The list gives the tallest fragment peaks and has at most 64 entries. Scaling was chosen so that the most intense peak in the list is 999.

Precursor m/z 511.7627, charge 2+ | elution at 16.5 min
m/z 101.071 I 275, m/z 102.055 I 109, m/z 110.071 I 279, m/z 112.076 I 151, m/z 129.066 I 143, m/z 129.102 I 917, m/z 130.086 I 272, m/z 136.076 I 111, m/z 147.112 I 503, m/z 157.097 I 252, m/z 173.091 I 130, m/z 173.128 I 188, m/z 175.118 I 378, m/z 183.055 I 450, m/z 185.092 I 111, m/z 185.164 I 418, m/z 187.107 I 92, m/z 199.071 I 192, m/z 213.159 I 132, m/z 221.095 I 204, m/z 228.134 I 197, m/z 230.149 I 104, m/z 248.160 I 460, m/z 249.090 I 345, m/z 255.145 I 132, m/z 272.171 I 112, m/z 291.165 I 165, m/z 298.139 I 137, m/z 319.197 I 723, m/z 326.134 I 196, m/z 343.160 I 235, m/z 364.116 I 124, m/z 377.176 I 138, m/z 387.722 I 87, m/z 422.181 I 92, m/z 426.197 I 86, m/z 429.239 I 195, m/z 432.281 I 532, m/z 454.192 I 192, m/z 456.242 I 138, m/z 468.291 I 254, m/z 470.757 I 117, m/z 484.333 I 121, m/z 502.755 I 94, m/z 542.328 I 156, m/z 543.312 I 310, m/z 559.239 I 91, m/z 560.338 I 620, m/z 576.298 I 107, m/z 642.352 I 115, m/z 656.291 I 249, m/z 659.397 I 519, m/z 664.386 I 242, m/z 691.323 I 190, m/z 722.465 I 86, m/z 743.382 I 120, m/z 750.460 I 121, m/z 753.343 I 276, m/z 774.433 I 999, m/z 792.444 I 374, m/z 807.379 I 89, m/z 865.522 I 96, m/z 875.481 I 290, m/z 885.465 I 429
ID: M[Oxidation]TDVQIATK
Confidence: 0.99
Runners-up: none in contention
Mods: oxidation on M1
Monoisotopic mass: 1021.5114 Da
Precursor mass error: -0.5 ppm
Intensity explained: 51%
Bond coverage: 8 of 8
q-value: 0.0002
Order not fixed by the main ion series: none
Fragment assignments:
m/z 101.071: imm Q
m/z 129.102: y1-H2O
m/z 130.086: y1-NH3
m/z 147.112: y1
m/z 173.091: int. AT
m/z 185.092: b2-CH4SO
m/z 221.095: a2
m/z 228.134: int. VQ
m/z 230.149: y2-H2O
m/z 248.160: y2
m/z 249.090: b2
m/z 319.197: y3
m/z 343.160: int. DVQ
m/z 364.116: b3
m/z 387.722: y7++
m/z 429.239: y8-H2O++
m/z 432.281: y4
m/z 456.242: int. DVQI
m/z 502.755: precursor-H2O++
m/z 542.328: y5-H2O
m/z 543.312: y5-NH3
m/z 560.338: y5
m/z 774.433: y7
m/z 875.481: y8

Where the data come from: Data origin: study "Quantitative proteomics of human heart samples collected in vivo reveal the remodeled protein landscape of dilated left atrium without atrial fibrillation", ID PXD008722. Organism: Homo sapiens. Recorded for this sample: material: right atrium biopsy; clinical group: mitral valve regurgitation; fraction: 12. Proteins were cut into peptides with trypsin. Acquisition: HCD on Q Exactive.